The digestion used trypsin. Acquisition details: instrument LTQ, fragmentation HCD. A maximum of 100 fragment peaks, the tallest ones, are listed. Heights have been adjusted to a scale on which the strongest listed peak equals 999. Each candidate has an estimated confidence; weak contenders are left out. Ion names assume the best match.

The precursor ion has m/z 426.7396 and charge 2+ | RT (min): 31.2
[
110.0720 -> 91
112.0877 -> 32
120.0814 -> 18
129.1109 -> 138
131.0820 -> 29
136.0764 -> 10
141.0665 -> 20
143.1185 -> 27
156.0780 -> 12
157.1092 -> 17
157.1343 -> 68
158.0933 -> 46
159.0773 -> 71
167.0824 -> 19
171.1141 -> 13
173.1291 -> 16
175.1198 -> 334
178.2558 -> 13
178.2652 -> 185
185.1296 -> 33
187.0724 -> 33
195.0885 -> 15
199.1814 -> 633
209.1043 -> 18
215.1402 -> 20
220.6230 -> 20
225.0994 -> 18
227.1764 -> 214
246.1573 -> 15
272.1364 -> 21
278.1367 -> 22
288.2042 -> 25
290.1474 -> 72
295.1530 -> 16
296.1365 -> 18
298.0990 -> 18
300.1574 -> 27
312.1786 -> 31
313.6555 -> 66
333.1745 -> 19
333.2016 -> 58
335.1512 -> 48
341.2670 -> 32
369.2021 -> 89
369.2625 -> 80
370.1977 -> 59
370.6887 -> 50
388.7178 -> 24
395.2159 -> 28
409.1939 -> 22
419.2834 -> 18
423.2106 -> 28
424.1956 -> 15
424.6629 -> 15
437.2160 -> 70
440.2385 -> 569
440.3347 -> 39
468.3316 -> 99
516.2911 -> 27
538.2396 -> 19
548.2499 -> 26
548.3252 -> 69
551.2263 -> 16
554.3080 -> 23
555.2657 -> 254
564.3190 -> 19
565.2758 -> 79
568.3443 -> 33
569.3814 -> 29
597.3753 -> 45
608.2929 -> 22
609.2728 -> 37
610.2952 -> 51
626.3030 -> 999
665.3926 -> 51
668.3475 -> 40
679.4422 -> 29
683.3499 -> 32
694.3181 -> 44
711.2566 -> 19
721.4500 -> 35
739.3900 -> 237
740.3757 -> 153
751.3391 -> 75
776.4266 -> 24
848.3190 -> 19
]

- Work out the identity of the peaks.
  626.30 is y6, 199.18 is a2, 440.24 is y4, 175.12 is y1, 555.27 is y5, 739.39 is y7, 227.18 is b2, 110.07 is immonium H, 369.20 is y3, 157.13 is int(LA-CO), 313.66 is y6 2+, 370.20 is y7 2+, 158.09 is y1-NH3, 609.27 is y6-NH3, 187.07 is int(AD), 185.13 is int(LA), 112.09 is immonium R-NH3, 312.18 is y2, 423.21 is y4-NH3, 300.16 is int(LAD), 608.29 is y6-H2O, 278.14 is y5 2+, 220.62 is y4 2+, 538.24 is y5-NH3, 157.11 is y1-H2O, 295.15 is y2-NH3, 195.09 is int(GH)

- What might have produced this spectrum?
  LLADAGHR
Chance of being right: 0.99
Alternative assignments: none in contention
Apparently also in the isolation window: TGEQFDR (2+, m/z 426.70): 159.08 is b2, 290.15 is y2, 437.22 is y3, 565.28 is y4, 694.32 is y5, 751.34 is y6